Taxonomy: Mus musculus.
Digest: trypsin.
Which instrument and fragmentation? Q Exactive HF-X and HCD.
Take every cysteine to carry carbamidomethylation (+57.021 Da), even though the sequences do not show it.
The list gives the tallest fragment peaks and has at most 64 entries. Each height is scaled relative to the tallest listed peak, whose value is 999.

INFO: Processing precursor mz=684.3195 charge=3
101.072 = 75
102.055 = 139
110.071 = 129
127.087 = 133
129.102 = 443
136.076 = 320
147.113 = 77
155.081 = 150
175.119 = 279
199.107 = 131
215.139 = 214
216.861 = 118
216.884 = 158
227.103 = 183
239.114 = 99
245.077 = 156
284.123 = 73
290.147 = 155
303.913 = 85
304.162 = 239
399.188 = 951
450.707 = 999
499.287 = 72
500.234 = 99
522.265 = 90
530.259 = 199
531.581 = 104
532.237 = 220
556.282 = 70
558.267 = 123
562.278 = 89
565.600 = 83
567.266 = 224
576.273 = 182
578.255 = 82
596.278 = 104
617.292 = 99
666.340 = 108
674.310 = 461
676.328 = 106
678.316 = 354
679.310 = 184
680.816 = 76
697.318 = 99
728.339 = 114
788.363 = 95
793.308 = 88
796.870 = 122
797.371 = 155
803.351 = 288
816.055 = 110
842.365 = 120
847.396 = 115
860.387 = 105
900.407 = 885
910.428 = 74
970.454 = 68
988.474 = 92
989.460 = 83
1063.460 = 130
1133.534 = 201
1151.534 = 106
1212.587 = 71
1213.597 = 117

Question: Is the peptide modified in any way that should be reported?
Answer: No, none.

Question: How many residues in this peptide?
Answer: 17 amino acid residues.

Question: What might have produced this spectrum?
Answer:
1) EDITHTYKYPEGSPEER (0.99)

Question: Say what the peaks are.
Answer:
- 102.055: a1
- 110.071: immonium H
- 136.076: immonium Y
- 175.119: y1
- 199.107: PE-CO internal
- 215.139: IT internal
- 227.103: PE internal
- 239.114: TH internal
- 245.077: b2
- 284.123: PEG internal
- 304.162: y2
- 450.707: y8++
- 530.259: y4
- 532.237: y9++
- 567.266: b9-H2O++
- 576.273: b9++
- 578.255: b5-H2O
- 617.292: y5
- 674.310: y6
- 678.316: precursor-H2O+++
- 679.310: b6-H2O
- 680.816: b11-NH3++
- 697.318: b6
- 728.339: y12++
- 788.363: y13-NH3++
- 796.870: y13++
- 797.371: y13++ isotope
- 803.351: y7
- 842.365: b7-H2O
- 847.396: y14++
- 860.387: b7
- 900.407: y8
- 970.454: b8-H2O
- 988.474: b8
- 1063.460: y9
- 1133.534: b9-H2O
- 1151.534: b9

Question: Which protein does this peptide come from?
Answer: Protein-glutamine gamma-glutamyltransferase 2 (Tgm2, P21981), residues 437 to 453.